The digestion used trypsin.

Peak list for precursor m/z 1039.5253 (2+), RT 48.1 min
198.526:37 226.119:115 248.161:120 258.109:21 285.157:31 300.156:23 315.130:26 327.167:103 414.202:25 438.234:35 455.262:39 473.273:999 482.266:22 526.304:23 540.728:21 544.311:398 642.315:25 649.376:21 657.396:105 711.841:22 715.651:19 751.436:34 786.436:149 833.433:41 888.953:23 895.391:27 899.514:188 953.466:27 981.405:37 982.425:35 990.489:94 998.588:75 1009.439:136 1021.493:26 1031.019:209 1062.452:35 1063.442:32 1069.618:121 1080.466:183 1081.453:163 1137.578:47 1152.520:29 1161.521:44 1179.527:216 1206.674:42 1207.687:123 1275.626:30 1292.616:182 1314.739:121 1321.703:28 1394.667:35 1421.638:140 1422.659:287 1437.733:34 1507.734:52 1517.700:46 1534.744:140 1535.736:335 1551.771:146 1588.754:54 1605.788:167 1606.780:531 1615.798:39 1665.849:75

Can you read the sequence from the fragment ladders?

The precursor appears at m/z 1039.5253 with charge 2+; its neutral mass is 2077.036 Da.

The y series goes from the C-terminus, and its starting value is water plus a proton (19.018):
y2 248.161: +229.143 = perhaps K + T (order unknown)
y4 473.273: +225.112 = perhaps P + Q (order unknown)
y5 544.311: +71.038 = A
y6 657.396: +113.085 = L/I
y7 786.436: +129.040 = E
y8 899.514: +113.078 = L/I
y9 998.588: +99.074 = V
y10 1069.618: +71.030 = A
y11 1206.674: +137.056 = H
y12 1321.703: +115.029 = D
y14 1551.771: +230.068 = maybe D + D
MH+ exceeds the last y ion by 526.27, corresponding to an unread stretch

Series: b; read from: N-terminus; start: a proton (1.007):
b(n) 285.157: +284.150 = perhaps Q + R (order unknown)
b(n) 414.202: +129.045 = E
b(n) 642.315: +228.113 = perhaps D + L/I, or E + V, or M + P (order unknown)
b(n) 1009.439: +367.124 = an unread stretch
b(n) 1080.466: +71.027 = A
b(n) 1179.527: +99.061 = V
b(n) 1292.616: +113.089 = L/I
b(n) 1534.744: +242.128 = perhaps E + L/I, or K + N (order unknown)
b(n) 1605.788: +71.044 = A

From b 414.202, y 1551.771 and the neutral mass: 113.08 = L/I
From b 642.315, y 1551.771 and the neutral mass: 115.04 = D
From b 642.315, y 1321.703 and the neutral mass: 115.03 = D

Combined: <gap 284.150>ELDDDHAVLELA<gap 225.112><gap 229.143>. These steps give only the mass of each gap. L stands for leucine or isoleucine, which have the same mass.

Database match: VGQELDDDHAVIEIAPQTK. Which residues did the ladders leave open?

Gap 284.150 -> VGQ (284.148)
Gap 225.112 -> PQ (225.111)
Gap 229.143 -> TK (229.143)
The whole peptide comes to 2077.033 Da, against 2077.036 measured.

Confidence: very strong
Fragment ions: 248.161 -> y2 | 473.273 -> y4 | 544.311 -> y5 | 657.396 -> y6 | 786.436 -> y7 | 899.514 -> y8 | 998.588 -> y9 | 1069.618 -> y10 | 1206.674 -> y11 | 1321.703 -> y12 | 1551.771 -> y14 | 285.157 -> b3 | 414.202 -> b4 | 642.315 -> b6 | 1009.439 -> b9 | 1080.466 -> b10 | 540.728 -> b10^2 | 1179.527 -> b11 | 1292.616 -> b12 | 1421.638 -> b13 | 1534.744 -> b14 | 1605.788 -> b15 | 455.262 -> y4-H2O | 526.304 -> y5-H2O | 888.953 -> y16-NH3^2 | 1062.452 -> b10-H2O | 1063.442 -> b10-NH3 | 1161.521 -> b11-H2O | 1517.700 -> b14-NH3 | 1588.754 -> b15-NH3 | 1031.019 -> p-NH3^2 | 226.119 -> PQ internal | 258.109 -> QE internal | 315.130 -> GQE internal | 327.167 -> PQT internal